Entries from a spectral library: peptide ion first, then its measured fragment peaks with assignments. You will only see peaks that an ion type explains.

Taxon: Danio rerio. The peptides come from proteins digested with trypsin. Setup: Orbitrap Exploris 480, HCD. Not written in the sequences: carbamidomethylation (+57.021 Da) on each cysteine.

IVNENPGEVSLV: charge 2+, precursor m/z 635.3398
118.087:45% y1; 185.165:100% a2; 213.160:77% b2; 231.171:73% y2; 284.125:59% internal-PGE; 327.205:27% b3; 383.195:43% internal-PGEV; 470.225:34% internal-PGEVS;
570.289:84% b5; 724.361:42% b7; 836.379:27% b8-NH3; 853.403:77% b8; 1022.494:30% b10-NH3
Probability correct: 99%

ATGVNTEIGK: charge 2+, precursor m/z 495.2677
129.102:79% y1-H2O; 130.087:17% y1-NH3; 145.097:56% a2; 147.113:24% y1; 155.081:16% b2-H2O; 159.077:9% internal-TG; 173.092:37% b2; 204.135:30% y2;
212.104:27% b3-H2O; 216.099:12% internal-NT; 230.114:9% b3; 258.146:7% internal-TGV; 317.219:25% y3; 345.141:9% internal-NTE; 446.261:16% y4; 486.261:7% precursor-H2O++;
547.311:22% y5; 643.344:8% y6-H2O; 644.332:13% y6-NH3; 661.352:78% y6; 760.423:17% y7; 817.443:100% y8; 918.492:8% y9
Probability correct: 99%

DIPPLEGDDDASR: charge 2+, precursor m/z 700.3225
175.120:11% y1; 183.150:14% internal-IP-CO; 201.124:15% a2; 211.144:10% internal-IP; 229.119:5% b2; 333.190:7% y3; 448.221:5% y4; 537.735:20% y10++;
563.243:6% y5; 586.265:100% y11++; 691.796:8% precursor-NH3++; 735.296:7% y7; 864.329:16% y8; 977.424:10% y9; 1074.475:22% y10; 1171.512:6% y11
Probability correct: 99%

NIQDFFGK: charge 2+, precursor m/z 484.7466
120.081:100% imm F; 129.103:33% y1-H2O; 130.087:12% y1-NH3; 147.113:14% y1; 200.140:83% a2; 204.135:28% y2; 351.205:29% y3; 391.159:13% internal-QDF;
498.272:18% y4; 613.294:21% y5; 723.347:18% y6-H2O; 724.328:40% y6-NH3; 741.369:32% y6
Probability correct: 99%

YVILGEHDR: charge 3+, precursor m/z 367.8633
110.071:9% imm H; 136.076:100% imm Y; 175.119:15% y1; 185.165:19% internal-VI-CO; 205.102:5% y3-H2O++; 213.161:6% internal-VI; 235.145:32% a2; 307.138:8% y5++;
363.681:17% y6++; 427.206:11% y3; 613.270:63% y5; 726.354:43% y6
Probability correct: 90%